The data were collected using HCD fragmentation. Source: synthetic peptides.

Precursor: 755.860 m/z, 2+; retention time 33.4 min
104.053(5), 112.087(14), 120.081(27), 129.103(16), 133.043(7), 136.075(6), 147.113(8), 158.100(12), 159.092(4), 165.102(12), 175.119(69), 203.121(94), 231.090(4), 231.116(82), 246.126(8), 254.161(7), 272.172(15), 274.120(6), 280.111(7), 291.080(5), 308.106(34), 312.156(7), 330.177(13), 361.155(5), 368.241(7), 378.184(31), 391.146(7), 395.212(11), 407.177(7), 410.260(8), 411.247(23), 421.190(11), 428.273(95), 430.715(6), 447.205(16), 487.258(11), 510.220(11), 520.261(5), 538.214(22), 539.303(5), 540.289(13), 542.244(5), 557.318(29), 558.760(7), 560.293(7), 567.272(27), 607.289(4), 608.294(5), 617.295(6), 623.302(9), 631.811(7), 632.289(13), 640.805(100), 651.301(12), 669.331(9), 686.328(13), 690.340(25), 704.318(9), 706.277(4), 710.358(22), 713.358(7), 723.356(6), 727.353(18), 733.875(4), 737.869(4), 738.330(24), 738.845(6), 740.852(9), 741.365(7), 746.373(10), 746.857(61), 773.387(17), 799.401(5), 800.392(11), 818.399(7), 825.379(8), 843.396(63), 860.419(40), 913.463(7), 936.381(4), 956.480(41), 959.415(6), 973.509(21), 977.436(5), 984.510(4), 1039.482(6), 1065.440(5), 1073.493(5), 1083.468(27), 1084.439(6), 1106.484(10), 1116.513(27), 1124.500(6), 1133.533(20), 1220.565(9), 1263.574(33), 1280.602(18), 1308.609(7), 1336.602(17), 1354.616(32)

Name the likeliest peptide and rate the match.
MVFC[+57.0215]LSSEEPRR 99%

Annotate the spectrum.
| m/z | ion |
|---|---|
| 104.05 | immonium M |
| 112.09 | immonium R-NH3 |
| 120.08 | immonium F |
| 133.04 | immonium C(cam) |
| 175.12 | y1 |
| 203.12 | a2 |
| 231.12 | b2 |
| 246.13 | int(C[+57.0215]L-CO) |
| 254.16 | int(PR) |
| 274.12 | int(C[+57.0215]L) |
| 280.11 | int(FC[+57.0215]-CO) |
| 308.11 | int(FC[+57.0215]) |
| 361.16 | int(C[+57.0215]LS) |
| 378.18 | b3 |
| 407.18 | int(VFC[+57.0215]) |
| 410.26 | y3-H2O |
| 411.25 | y3-NH3 |
| 421.19 | int(FC[+57.0215]L) |
| 428.27 | y3 |
| 430.72 | y7(2+) |
| 487.26 | y8(2+) |
| 510.22 | a4 |
| 520.26 | int(VFC[+57.0215]L) |
| 538.21 | b4 |
| 539.30 | y4-H2O |
| 540.29 | y4-NH3 |
| 557.32 | y4 |
| 558.76 | y9-NH3(2+) |
| 567.27 | y9(2+) |
| 623.30 | a5 |
| 632.29 | y10-NH3(2+) |
| 640.81 | y10(2+) |
| 651.30 | b5 |
| 669.33 | y5-NH3 |
| 690.34 | y11(2+) |
| 738.33 | b6 |
| 746.86 | prec-H2O(2+) |
| 773.39 | y6 |
| 843.40 | y7-NH3 |
| 860.42 | y7 |
| 936.38 | b8-H2O |
| 956.48 | y8-NH3 |
| 973.51 | y8 |
| 1065.44 | b9-H2O |
| 1116.51 | y9-NH3 |
| 1133.53 | y9 |
| 1263.57 | y10-NH3 |
| 1280.60 | y10 |
| 1308.61 | a11 |
| 1336.60 | b11 |